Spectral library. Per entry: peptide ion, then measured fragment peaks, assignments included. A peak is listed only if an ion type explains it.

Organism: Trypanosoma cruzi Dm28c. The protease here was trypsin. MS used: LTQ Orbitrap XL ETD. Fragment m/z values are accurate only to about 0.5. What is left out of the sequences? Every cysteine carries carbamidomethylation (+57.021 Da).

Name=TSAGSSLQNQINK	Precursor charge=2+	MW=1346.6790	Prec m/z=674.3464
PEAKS
580.56 : 100.0 "y11²⁺"
502.32 : 78.8 "y4"
616.29 : 62.1 "y5"
1088.61 : 55.2 "y10"
744.48 : 50.7 "y6"
491.34 : 42.7 "b6"
944.65 : 38.1 "y8"
261.03 : 37.2 "y2"
1089.65 : 34.3 "y10 13C"
714.36 : 31.7 "b8-H2O"
374.25 : 27.6 "y3"
$$$$
ID confidence: confident

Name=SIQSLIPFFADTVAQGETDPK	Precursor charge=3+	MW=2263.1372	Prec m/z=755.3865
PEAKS
812.07 : 100.0 "y15²⁺"
868.57 : 83.8 "y16²⁺"
642.36 : 54.7 "b6"
845.40 : 52.6 "y8"
646.34 : 34.4 "y6"
968.78 : 23.9 "y18²⁺"
624.41 : 22.3 "b6-H2O"
846.38 : 22.2 "y8 13C"
511.32 : 21.2 "b5-H2O"
529.30 : 20.0 "b5"
774.26 : 16.1 "y7"
1032.71 : 15.2 "y19²⁺"
643.43 : 13.1 "b6 13C"
710.43 : 13.1 "b13²⁺"
944.41 : 10.8 "y9"
610.58 : 9.5 "b11²⁺"
244.14 : 9.0 "y2"
953.47 : 8.2 "b18²⁺"
601.48 : 8.2 "b11-H2O²⁺"
925.10 : 8.1 "y17²⁺"
647.36 : 7.0 "y6 13C"
398.23 : 6.9 "b4-H2O"
607.34 : 6.1 "y12-H2O²⁺"
359.23 : 6.0 "y3"
$$$$
ID confidence: confident